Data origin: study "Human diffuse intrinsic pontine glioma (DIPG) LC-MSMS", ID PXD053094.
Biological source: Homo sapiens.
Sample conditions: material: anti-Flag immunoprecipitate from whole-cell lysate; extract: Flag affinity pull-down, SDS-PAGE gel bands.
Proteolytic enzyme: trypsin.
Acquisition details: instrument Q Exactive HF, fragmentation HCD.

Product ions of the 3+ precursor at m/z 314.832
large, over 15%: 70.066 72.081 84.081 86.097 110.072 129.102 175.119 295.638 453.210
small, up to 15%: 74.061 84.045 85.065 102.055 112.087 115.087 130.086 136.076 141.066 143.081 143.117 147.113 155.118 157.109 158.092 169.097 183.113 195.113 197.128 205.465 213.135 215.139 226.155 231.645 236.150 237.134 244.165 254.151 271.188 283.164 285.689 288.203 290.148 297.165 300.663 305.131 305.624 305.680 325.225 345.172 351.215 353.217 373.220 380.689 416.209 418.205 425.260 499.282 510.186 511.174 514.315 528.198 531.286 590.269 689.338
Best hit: unknown
Observed mass: 941.474 Da